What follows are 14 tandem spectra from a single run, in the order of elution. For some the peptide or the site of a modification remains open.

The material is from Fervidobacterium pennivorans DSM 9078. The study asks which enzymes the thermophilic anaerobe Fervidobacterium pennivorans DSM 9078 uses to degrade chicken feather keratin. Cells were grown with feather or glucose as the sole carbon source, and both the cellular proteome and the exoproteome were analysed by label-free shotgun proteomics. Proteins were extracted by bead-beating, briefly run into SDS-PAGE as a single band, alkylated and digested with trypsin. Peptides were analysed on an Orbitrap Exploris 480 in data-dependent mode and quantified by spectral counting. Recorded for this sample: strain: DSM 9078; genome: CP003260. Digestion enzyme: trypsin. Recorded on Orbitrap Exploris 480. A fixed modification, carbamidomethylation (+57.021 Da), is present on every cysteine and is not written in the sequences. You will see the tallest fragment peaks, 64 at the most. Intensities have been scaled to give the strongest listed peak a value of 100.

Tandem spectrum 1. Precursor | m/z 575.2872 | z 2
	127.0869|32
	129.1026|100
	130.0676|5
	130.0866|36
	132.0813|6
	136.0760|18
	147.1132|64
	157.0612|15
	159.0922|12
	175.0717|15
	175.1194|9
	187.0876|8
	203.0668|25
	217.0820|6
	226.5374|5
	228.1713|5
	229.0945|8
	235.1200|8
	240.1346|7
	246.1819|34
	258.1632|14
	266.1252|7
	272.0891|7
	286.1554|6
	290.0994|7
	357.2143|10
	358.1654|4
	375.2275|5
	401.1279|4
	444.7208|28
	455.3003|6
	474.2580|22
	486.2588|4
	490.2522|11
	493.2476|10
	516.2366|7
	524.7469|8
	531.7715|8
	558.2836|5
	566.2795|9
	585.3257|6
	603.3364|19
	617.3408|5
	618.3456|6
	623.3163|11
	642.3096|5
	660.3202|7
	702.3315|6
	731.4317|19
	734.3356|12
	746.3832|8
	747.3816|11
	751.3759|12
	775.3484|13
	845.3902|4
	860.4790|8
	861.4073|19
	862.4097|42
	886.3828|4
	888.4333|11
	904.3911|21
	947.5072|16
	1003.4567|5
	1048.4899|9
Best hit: SDSEKLDEVK 0.99
Calculated monoisotopic mass: 1148.5561 Da; Source protein: Vitamin B12-dependent ribonucleotide reductase (Ferpe_0850, H9UBS3); Observed mass: 1148.560 Da; Order taken from the database: none
Annotated peaks:
147.1132  y1
246.1819  y2
375.2275  y3
490.2522  y4
603.3364  y5
731.4317  y6
860.4790  y7
947.5072  y8
474.2580  y8(2+)
531.7715  y9(2+)
203.0668  b2
290.0994  b3
660.3202  b6
775.3484  b7
904.3911  b8
1003.4567  b9
129.1026  y1-H2O
130.0866  y1-NH3
228.1713  y2-H2O
357.2143  y3-H2O
585.3257  y5-H2O
272.0891  b3-H2O
401.1279  b4-H2O
642.3096  b6-H2O
886.3828  b8-H2O
175.0717  a2
566.2795  precursor-H2O(2+)
217.0820  internal SE
486.2588  internal EKLD

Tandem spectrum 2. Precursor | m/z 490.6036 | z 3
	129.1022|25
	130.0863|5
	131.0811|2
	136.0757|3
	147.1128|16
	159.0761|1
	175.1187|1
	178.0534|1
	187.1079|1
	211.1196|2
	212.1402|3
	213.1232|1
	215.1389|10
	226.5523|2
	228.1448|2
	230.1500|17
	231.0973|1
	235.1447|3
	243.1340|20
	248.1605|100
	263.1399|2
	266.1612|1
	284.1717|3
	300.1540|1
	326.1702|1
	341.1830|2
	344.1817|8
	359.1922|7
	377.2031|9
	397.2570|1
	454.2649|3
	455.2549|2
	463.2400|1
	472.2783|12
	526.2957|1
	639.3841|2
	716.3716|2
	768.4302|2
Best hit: IKSANSTELEIHK 0.90
Calculated monoisotopic mass: 1468.7886 Da; Source protein: Protein translocase subunit yajC (Ferpe_1761, H9UE71); Observed mass: 1468.789 Da; Order taken from the database: I1-T7
Annotated peaks:
147.1128  y1
284.1717  y2
397.2570  y3
526.2957  y4
639.3841  y5
768.4302  y6
129.1022  y1-H2O
130.0863  y1-NH3
266.1612  y2-H2O

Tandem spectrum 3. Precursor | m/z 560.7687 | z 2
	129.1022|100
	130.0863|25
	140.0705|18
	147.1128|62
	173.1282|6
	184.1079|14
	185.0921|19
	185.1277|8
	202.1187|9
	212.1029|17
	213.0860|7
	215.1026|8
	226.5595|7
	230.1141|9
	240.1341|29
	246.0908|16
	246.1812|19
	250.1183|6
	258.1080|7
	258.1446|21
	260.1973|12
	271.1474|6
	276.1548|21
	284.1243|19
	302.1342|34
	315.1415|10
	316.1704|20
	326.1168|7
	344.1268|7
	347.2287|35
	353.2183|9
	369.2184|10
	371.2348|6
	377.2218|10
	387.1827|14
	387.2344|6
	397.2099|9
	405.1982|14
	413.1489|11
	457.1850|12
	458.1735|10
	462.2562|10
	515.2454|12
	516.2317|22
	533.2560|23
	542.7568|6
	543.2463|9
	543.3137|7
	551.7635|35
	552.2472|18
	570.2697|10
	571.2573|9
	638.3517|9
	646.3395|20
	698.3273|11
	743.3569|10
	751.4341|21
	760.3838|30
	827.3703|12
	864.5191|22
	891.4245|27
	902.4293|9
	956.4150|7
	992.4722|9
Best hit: QTMNIQEEK 0.99
Calculated monoisotopic mass: 1119.5230 Da; Source protein: Electron transfer flavoprotein, alpha subunit (Ferpe_1162, H9UCL8); Observed mass: 1119.523 Da; Order taken from the database: none
Annotated peaks:
147.1128  y1
276.1548  y2
405.1982  y3
533.2560  y4
646.3395  y5
760.3838  y6
891.4245  y7
992.4722  y8
230.1141  b2
129.1022  y1-H2O
130.0863  y1-NH3
258.1446  y2-H2O
515.2454  y4-H2O
516.2317  y4-NH3
743.3569  y6-NH3
212.1029  b2-H2O
213.0860  b2-NH3
344.1268  b3-NH3
457.1850  b4-H2O
458.1735  b4-NH3
570.2697  b5-H2O
571.2573  b5-NH3
698.3273  b6-H2O
827.3703  b7-H2O
956.4150  b8-H2O
202.1187  a2
551.7635  precursor-H2O(2+)
246.0908  internal MN
258.1080  internal QE

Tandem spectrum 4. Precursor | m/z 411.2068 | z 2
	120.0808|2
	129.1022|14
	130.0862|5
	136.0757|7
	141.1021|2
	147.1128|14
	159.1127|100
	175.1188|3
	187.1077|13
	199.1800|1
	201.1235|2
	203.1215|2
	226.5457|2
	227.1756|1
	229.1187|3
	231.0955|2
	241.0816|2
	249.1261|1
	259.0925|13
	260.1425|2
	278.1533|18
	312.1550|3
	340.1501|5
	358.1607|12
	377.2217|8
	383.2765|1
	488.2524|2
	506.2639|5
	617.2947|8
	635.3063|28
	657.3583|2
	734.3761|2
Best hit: SVEEVMK 0.99
Calculated monoisotopic mass: 820.4001 Da; Source protein: Adenylate kinase (adk, H9UD76); Observed mass: 820.399 Da; Order taken from the database: none
Annotated peaks:
147.1128  y1
278.1533  y2
377.2217  y3
506.2639  y4
635.3063  y5
734.3761  y6
187.1077  b2
129.1022  y1-H2O
130.0862  y1-NH3
260.1425  y2-H2O
488.2524  y4-H2O
617.2947  y5-H2O
159.1127  a2
201.1235  internal VE-CO
229.1187  internal VE
231.0955  internal EE-CO
241.0816  internal EE-H2O
259.0925  internal EE
340.1501  internal VEE-H2O
358.1607  internal VEE

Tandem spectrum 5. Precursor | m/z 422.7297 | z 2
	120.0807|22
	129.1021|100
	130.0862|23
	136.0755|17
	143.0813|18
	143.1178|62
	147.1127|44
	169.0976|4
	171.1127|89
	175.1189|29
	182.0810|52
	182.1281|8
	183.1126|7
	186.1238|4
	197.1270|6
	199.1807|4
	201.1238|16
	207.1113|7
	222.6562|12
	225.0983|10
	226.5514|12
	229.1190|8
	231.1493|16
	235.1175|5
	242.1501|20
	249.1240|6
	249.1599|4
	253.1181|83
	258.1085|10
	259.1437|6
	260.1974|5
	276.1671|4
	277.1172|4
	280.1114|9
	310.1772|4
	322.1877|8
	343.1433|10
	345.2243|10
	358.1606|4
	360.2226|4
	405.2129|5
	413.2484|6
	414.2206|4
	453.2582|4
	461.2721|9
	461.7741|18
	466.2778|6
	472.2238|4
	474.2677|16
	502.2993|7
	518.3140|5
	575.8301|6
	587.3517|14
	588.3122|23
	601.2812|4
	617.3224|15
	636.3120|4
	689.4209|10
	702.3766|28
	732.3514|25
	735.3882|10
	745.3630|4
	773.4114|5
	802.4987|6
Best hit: AADLEVAR 0.90
Calculated monoisotopic mass: 843.4450 Da; Source protein: Flagellar motor component (Ferpe_0035, H9U9K4); Observed mass: 843.445 Da; Order taken from the database: V6-A7
Annotated peaks:
175.1189  y1
345.2243  y3
474.2677  y4
587.3517  y5
702.3766  y6
773.4114  y7
143.0813  b2
258.1085  b3
414.2206  precursor-NH3(2+)

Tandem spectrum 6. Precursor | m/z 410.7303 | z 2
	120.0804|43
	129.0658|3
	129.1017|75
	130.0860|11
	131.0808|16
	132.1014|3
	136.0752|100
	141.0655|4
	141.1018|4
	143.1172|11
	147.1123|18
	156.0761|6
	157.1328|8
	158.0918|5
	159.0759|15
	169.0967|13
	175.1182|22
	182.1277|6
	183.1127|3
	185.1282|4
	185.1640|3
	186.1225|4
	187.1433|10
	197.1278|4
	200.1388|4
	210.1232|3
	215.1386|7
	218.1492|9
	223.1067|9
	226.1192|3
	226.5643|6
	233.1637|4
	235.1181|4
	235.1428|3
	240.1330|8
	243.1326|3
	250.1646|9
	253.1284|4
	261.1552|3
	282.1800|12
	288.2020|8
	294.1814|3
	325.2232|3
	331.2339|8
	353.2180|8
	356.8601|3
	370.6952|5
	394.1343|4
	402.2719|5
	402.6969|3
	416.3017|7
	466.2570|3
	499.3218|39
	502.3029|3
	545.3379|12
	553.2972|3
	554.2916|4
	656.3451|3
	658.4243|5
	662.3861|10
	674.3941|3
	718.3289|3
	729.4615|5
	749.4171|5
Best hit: ASYPALAK 0.99
Calculated monoisotopic mass: 819.4491 Da; Source protein: Alpha-amylase (Ferpe_1457, H9UDD3); Observed mass: 819.446 Da; Order taken from the database: none
Annotated peaks:
147.1123  y1
218.1492  y2
331.2339  y3
402.2719  y4
499.3218  y5
250.1646  y5(2+)
662.3861  y6
749.4171  y7
159.0759  b2
129.1017  y1-H2O
130.0860  y1-NH3
200.1388  y2-H2O
141.0655  b2-H2O
131.0808  a2
282.1800  internal PAL
353.2180  internal PALA
136.0752  immonium Y

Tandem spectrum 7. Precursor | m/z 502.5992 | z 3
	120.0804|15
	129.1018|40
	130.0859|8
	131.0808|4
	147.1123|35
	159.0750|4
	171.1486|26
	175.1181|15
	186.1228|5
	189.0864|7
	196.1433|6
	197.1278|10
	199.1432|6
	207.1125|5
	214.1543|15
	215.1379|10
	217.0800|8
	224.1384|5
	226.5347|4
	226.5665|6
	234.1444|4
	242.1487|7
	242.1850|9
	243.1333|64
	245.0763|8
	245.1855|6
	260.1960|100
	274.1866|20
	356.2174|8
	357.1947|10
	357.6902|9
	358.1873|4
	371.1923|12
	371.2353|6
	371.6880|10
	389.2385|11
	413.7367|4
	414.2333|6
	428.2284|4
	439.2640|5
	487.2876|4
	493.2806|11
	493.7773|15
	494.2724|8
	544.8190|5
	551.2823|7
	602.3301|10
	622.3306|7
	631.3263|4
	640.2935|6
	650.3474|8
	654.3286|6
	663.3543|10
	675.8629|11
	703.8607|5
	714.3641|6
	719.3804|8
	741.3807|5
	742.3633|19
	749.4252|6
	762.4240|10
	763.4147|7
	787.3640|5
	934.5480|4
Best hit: VVDEEGKVVGIM(ox)SK 0.99
Calculated monoisotopic mass: 1504.7807 Da; Source protein: Translation initiation factor IF-3 (infC, A0A172T184); Observed mass: 1504.776 Da; Order taken from the database: D3-E5, I11-M12
Annotated peaks:
147.1123  y1
234.1444  y2
494.2724  y4
551.2823  y5
650.3474  y6
749.4252  y7
439.2640  y8(2+)
934.5480  y9
654.3286  y12(2+)
703.8607  y13(2+)
199.1432  b2
129.1018  y1-H2O
130.0859  y1-NH3
487.2876  y5-CH4SO
622.3306  y12-CH4SO(2+)
171.1486  a2

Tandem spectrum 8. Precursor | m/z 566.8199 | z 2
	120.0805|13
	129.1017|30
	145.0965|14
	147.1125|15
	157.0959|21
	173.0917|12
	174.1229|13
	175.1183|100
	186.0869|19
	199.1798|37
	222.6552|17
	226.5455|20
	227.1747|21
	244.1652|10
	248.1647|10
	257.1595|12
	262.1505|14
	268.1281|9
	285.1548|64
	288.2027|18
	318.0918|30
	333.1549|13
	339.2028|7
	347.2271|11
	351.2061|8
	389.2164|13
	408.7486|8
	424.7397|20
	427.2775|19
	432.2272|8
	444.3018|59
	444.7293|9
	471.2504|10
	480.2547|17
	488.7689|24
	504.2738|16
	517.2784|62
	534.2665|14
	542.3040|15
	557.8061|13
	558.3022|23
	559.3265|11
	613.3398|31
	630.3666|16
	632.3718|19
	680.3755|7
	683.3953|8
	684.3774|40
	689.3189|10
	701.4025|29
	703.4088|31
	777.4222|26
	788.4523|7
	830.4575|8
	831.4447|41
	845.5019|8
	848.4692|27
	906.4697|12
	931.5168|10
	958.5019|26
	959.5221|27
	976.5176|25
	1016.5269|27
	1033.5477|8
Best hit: VGQFAADIRR 0.90
Calculated monoisotopic mass: 1131.6149 Da; Observed mass: 1131.625 Da; Order taken from the database: I8-R9
Annotated peaks:
175.1183  y1
444.3018  y3
559.3265  y4
630.3666  y5
701.4025  y6
351.2061  y6(2+)
848.4692  y7
424.7397  y7(2+)
976.5176  y8
488.7689  y8(2+)
1033.5477  y9
517.2784  y9(2+)
157.0959  b2
285.1548  b3
432.2272  b4
689.3189  b7
958.5019  b9
427.2775  y3-NH3
542.3040  y4-NH3
613.3398  y5-NH3
683.3953  y6-H2O
684.3774  y6-NH3
830.4575  y7-H2O
831.4447  y7-NH3
480.2547  y8-NH3(2+)
1016.5269  y9-NH3
268.1281  b3-NH3
471.2504  b9-NH3(2+)
129.1017  a2
257.1595  a3
557.8061  precursor-H2O(2+)
558.3022  precursor-NH3(2+)
186.0869  internal GQ
333.1549  internal GQF
120.0805  immonium F

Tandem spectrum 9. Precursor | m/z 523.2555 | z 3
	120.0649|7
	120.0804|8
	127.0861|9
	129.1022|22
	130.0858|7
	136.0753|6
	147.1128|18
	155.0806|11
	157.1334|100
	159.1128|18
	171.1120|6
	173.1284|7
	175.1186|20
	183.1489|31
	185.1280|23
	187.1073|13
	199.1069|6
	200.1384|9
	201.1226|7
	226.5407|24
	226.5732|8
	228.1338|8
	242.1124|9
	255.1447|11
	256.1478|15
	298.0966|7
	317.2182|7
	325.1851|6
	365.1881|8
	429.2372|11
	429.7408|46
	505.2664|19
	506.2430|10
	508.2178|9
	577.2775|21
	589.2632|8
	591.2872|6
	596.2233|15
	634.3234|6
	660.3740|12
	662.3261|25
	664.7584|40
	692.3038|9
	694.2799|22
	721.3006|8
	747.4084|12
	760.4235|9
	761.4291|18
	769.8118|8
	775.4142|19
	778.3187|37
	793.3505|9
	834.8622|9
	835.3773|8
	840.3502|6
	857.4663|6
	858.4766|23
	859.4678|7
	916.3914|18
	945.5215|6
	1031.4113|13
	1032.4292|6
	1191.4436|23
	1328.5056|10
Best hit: RGETFALVGESGCGK 0.90
Calculated monoisotopic mass: 1566.7460 Da; Source protein: Oligopeptide/dipeptide ABC transporter, ATP-binding protein (Ferpe_1836, H9UEE4); Observed mass: 1566.745 Da; Order taken from the database: R1-F5, G9-E10, S11-G14
Annotated peaks:
147.1128  y1
508.2178  y5
694.2799  y7
793.3505  y8
591.2872  b5
662.3261  b6
775.4142  b7
129.1022  y1-H2O
130.0858  y1-NH3
187.1073  y2-NH3
120.0804  immonium F

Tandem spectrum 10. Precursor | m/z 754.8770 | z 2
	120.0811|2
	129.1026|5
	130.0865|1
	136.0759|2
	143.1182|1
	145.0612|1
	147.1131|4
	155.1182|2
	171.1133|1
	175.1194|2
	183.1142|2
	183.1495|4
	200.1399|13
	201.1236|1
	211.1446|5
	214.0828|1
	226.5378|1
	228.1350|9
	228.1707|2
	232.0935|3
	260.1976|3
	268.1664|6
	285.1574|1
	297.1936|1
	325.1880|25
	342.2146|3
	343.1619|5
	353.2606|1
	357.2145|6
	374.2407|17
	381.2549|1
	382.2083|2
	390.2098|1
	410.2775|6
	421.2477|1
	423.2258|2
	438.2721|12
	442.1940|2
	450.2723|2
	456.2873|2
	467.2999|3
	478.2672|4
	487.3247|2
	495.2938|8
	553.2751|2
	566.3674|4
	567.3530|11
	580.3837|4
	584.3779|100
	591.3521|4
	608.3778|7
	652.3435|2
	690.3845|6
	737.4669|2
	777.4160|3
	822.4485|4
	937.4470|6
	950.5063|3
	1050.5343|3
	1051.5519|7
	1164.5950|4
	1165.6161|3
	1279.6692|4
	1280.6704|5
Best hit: SGSLNICSPGLFEK 0.90
Calculated monoisotopic mass: 1507.7341 Da; Source protein: ADP-heptose:LPS heptosyltransferase (Ferpe_1861, H9UEG8); Observed mass: 1507.739 Da; Order taken from the database: S1-G2, L4-N5, P9-L11, F12-E13
Annotated peaks:
147.1131  y1
423.2258  y3
690.3845  y6
777.4160  y7
937.4470  y8
1050.5343  y9
145.0612  b2
232.0935  b3
129.1026  y1-H2O
130.0865  y1-NH3
214.0828  b3-H2O
442.1940  b5-NH3
120.0811  immonium F
Probably mixed in: NIDITQGLVYSQR (2+, m/z 753.90): y1 175.1194, b2 228.1350, b3 343.1619, y3 390.2098, y4 553.2751, y5 652.3435, y7 822.4485, y8 950.5063, y9 1051.5519, y11 1279.6692

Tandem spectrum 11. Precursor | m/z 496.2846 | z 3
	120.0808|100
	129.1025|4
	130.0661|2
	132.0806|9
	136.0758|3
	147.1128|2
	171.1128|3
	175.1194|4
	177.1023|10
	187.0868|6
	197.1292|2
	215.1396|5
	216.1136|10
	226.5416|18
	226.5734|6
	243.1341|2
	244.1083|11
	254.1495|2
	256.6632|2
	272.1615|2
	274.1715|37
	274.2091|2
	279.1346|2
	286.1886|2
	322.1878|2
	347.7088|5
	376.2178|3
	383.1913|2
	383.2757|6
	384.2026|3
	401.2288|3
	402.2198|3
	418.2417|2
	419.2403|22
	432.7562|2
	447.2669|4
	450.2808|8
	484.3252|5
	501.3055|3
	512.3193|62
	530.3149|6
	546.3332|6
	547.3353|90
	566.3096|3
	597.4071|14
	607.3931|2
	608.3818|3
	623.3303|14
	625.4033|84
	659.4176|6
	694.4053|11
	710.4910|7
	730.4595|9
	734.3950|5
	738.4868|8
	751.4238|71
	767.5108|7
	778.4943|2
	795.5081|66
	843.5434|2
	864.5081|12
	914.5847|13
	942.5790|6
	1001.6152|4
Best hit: GWELSAIAIVSGRK 0.90
Calculated monoisotopic mass: 1485.8304 Da; Source protein: phosphoribosylamine--glycine ligase (Ferpe_1968, H9UES3); Observed mass: 1485.832 Da; Order taken from the database: G1-W2, E3-L4, S11-R13
Annotated peaks:
147.1128  y1
447.2669  y4
546.3332  y5
659.4176  y6
730.4595  y7
843.5434  y8
914.5847  y9
1001.6152  y10
501.3055  y10(2+)
244.1083  b2
129.1025  y1-H2O
286.1886  y2-NH3
216.1136  a2
Probably mixed in: RLLELLGFPFRK (3+, m/z 496.97): b3 383.2757, y3 450.2808, b4 512.3193, y4 547.3353, b5 625.4033, y5 694.4053, b6 738.4868, y6 751.4238, b7 795.5081, y7 864.5081, b8 942.5790

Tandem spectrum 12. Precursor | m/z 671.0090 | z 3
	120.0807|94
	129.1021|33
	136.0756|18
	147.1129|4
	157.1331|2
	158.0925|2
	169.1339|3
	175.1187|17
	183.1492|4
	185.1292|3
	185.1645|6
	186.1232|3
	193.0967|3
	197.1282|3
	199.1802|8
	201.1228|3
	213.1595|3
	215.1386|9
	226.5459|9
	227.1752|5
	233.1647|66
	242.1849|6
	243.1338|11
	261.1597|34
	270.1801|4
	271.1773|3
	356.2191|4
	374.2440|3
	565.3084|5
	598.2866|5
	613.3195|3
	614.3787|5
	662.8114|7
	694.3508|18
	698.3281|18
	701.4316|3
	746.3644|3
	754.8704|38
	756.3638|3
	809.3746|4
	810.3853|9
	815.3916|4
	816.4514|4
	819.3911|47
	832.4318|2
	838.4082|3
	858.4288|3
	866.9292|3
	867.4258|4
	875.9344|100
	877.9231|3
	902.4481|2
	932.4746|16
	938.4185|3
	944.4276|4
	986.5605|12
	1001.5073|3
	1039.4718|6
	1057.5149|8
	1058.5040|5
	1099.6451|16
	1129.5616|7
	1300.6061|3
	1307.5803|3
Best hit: FLLELAERTEDENYIR 0.99
Calculated monoisotopic mass: 2010.0058 Da; Source protein: Diguanylate cyclase (GGDEF) domain-containing protein (Ferpe_0784, H9UBK8); Observed mass: 2010.005 Da; Order taken from the database: N13-I15
Annotated peaks:
175.1187  y1
565.3084  y4
694.3508  y5
809.3746  y6
938.4185  y7
1039.4718  y8
598.2866  y9(2+)
662.8114  y10(2+)
698.3281  y11(2+)
754.8704  y12(2+)
819.3911  y13(2+)
875.9344  y14(2+)
932.4746  y15(2+)
261.1597  b2
374.2440  b3
816.4514  b7
158.0925  y1-NH3
271.1773  y2-NH3
1307.5803  y10-NH3
810.3853  y13-H2O(2+)
866.9292  y14-H2O(2+)
867.4258  y14-NH3(2+)
233.1647  a2
157.1331  internal LA-CO
185.1292  internal LA
199.1802  internal LL-CO
215.1386  internal LE-CO
227.1752  internal LL
243.1338  internal LE
356.2191  internal LLE
120.0807  immonium F
136.0756  immonium Y

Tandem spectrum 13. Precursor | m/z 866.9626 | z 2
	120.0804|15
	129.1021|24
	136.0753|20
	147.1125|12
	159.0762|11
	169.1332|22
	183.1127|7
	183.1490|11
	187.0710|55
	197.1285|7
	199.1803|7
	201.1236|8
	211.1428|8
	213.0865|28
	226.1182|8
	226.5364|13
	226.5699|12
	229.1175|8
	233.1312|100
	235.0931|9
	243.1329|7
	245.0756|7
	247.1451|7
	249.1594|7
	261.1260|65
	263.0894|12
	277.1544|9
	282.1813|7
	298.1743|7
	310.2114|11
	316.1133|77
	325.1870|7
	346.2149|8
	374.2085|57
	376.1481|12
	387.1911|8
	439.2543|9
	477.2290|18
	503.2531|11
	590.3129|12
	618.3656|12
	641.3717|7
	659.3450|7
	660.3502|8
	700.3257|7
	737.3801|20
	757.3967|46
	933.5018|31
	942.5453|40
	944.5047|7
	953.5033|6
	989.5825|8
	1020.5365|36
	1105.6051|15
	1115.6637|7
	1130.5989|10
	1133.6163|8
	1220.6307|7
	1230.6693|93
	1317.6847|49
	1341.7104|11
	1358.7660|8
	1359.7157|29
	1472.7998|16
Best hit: M(ox)IIEPISPVFIGSGEK 0.75; alternatively M(ox)IIEPLSPVFIGSGEK 0.25
The I/L forms fit the peaks equally well.
Observed mass: 1731.911 Da
Annotated peaks (top candidate):
147.1125  y1
477.2290  y5
590.3129  y6
737.3801  y7
933.5018  y9
1020.5365  y10
1133.6163  y11
1230.6693  y12
1359.7157  y13
1472.7998  y14
261.1260  b2
374.2085  b3
503.2531  b4
129.1021  y1-H2O
1341.7104  y13-H2O
197.1285  b2-CH4SO
310.2114  b3-CH4SO
439.2543  b4-CH4SO
233.1312  a2
346.2149  a3
159.0762  internal GE-CO
183.1127  internal IS-H2O
183.1490  internal PI-CO
187.0710  internal GE
201.1236  internal IS
211.1428  internal PI
243.1329  internal IE
247.1451  internal VF
298.1743  internal PIS
120.0804  immonium F

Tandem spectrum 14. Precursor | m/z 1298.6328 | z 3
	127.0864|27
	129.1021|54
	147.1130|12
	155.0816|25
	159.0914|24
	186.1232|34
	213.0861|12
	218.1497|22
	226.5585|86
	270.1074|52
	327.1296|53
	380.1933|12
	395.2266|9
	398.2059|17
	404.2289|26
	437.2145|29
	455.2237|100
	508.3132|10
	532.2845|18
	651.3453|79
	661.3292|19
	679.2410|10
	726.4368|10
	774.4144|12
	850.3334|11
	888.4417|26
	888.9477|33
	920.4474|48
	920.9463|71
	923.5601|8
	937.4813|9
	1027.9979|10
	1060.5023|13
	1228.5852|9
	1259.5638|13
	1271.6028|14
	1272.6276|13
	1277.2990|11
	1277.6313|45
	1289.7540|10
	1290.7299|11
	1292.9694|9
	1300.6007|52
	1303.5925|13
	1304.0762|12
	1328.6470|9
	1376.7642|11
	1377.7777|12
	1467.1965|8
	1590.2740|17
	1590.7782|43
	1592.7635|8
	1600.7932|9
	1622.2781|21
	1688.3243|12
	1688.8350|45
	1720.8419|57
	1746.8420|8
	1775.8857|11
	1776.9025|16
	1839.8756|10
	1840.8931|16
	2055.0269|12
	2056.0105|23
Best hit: GPDGKPVPTLTLLSPGMDYDPMRAQTAM(ox)YIEQWAK 0.60; alternatively GPDGKPVPTLTLLSPGMDYDPM(ox)RAQTAMYIEQWAK 0.25
Positional isomers that this scan does not fully resolve.
Source protein: ABC-type dipeptide transport system, periplasmic component (Ferpe_1462, H9UDD8); Observed mass: 3892.877 Da
Annotated peaks (top candidate):
147.1130  y1
218.1497  y2
404.2289  y3
532.2845  y4
661.3292  y5
774.4144  y6
937.4813  y7
1839.8756  y15
920.4474  y15(2+)
1259.5638  y21(2+)
1622.2781  y28(2+)
155.0816  b2
270.1074  b3
327.1296  b4
455.2237  b5
651.3453  b7
1289.7540  b13
1376.7642  b14
1776.9025  b18
2055.0269  b20
1027.9979  b20(2+)
129.1021  y1-H2O
888.4417  y15-CH4SO(2+)
1590.2740  y28-CH4SO(2+)
1775.8857  y31-NH3(2+)
437.2145  b5-H2O
127.0864  a2
1277.2990  precursor-CH4SO(3+)
1292.9694  precursor-NH3(3+)
186.1232  internal GK
213.0861  internal PD
395.2266  internal PVPT
398.2059  internal PDGK
508.3132  internal PVPTL
679.2410  internal PGMDYD
159.0914  immonium W
888.9477  y15-CH4SO(2+) isotope
920.9463  y15(2+) isotope
1277.6313  precursor-CH4SO(3+) isotope
1377.7777  b14 isotope
1590.7782  y28-CH4SO(2+) isotope
1840.8931  y15 isotope